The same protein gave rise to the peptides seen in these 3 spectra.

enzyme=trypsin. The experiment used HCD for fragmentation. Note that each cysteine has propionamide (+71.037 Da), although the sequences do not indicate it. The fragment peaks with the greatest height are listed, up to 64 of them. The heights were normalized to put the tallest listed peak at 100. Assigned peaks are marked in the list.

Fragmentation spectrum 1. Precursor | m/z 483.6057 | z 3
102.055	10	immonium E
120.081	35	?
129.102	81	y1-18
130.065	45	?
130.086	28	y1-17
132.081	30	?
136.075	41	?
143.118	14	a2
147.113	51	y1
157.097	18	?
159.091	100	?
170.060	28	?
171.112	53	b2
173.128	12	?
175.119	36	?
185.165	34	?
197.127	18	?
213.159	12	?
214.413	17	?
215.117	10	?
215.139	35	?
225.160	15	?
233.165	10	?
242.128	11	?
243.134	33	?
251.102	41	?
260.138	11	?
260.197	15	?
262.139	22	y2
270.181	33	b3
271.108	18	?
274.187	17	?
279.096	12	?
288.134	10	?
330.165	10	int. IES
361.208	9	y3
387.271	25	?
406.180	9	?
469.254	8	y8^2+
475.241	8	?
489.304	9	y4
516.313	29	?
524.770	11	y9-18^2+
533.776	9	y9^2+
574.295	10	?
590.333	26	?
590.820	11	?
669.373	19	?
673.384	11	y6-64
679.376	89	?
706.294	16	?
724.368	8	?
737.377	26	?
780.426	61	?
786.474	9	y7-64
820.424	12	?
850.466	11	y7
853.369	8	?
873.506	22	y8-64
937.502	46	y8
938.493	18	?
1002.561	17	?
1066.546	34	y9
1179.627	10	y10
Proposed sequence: IGVIESLM[+15.9949]TKVDK
Match probability: 0.99
Also possible: none found

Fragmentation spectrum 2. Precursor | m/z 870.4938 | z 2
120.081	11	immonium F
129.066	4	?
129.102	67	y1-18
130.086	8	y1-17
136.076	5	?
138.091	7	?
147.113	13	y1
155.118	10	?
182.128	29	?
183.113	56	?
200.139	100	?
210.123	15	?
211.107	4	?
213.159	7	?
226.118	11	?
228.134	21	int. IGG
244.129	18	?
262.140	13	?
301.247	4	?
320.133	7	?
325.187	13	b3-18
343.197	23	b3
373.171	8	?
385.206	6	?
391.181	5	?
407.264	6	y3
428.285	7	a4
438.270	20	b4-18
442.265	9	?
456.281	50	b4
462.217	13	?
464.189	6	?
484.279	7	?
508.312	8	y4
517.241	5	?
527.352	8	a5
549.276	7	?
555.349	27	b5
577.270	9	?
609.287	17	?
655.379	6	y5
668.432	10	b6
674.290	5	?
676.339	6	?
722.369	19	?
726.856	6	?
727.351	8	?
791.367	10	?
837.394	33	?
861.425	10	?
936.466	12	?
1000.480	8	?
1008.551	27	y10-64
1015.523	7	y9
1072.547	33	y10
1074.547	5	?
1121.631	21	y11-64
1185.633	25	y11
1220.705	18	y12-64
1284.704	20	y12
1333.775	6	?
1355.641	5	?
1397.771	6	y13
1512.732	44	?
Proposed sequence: VDKIVIGGGM[+15.9949]VFTFLK
Match probability: 0.99
Also possible: none found

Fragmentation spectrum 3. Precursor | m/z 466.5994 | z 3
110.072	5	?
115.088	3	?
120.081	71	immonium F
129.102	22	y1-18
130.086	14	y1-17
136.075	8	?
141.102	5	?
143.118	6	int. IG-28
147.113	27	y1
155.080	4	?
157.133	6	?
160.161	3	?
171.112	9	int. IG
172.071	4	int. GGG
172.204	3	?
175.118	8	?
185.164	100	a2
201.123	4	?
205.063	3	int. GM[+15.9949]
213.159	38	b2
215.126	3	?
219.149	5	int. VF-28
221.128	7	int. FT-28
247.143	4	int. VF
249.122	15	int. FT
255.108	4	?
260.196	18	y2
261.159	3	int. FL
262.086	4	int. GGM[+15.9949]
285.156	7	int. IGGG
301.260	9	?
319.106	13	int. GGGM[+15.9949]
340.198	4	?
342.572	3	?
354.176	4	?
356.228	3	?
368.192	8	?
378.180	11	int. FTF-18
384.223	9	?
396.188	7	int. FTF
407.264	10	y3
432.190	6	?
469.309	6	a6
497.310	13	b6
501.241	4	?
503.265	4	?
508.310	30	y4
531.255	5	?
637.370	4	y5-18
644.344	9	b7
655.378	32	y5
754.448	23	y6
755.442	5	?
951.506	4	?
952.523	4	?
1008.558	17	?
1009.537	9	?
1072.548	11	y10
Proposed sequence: IVIGGGM[+15.9949]VFTFLK
Match probability: 0.99
Also possible: none found

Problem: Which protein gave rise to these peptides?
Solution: Phosphoglycerate kinase (PANT1444_LOCUS16923, A0A7S0F4H3, Phaeocystis antarctica).

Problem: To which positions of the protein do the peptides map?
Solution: IGVIESLMTKVDK (241-253), VDKIVIGGGMVFTFLK (251-266), IVIGGGMVFTFLK (254-266).

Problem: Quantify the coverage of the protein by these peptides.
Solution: 26 of 436 residues (6%).